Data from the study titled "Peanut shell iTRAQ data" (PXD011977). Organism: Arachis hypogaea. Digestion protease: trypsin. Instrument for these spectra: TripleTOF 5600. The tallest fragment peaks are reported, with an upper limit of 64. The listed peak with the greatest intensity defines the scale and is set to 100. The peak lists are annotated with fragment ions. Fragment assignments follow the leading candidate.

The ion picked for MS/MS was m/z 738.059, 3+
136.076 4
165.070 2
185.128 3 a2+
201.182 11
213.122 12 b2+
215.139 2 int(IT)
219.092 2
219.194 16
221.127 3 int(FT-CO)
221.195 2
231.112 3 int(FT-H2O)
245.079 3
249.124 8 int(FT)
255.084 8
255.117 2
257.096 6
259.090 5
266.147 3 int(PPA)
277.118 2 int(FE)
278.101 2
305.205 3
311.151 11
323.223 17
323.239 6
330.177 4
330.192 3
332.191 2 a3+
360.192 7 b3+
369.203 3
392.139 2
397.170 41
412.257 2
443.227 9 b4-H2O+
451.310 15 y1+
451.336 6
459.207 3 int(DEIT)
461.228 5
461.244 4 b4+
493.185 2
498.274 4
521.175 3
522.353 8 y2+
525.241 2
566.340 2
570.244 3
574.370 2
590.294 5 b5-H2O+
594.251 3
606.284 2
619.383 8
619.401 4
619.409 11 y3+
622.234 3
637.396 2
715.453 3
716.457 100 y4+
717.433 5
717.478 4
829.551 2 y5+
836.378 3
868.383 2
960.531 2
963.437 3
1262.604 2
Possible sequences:
#1 [Acetyl]-AVFTFEDEITSTLPPAK[iTRAQ8plex]	99%
PTMs: acetylation on the N-terminus and an iTRAQ 8-plex tag on K17
Chemical formula: C95[13C]7H158N21[15N]O32
Calculated monoisotopic mass: 2211.1618 Da
Share of listed intensity explained: 47%
Cleavages seen: 8 of 16
Protein: Bet v I/Major latex protein domain-containing protein (Ahy_B01g055429, A0A445AWB9)
Precursor neutral mass: 2211.155 Da
Residues whose order the peaks leave open: A1-V2, F5-T12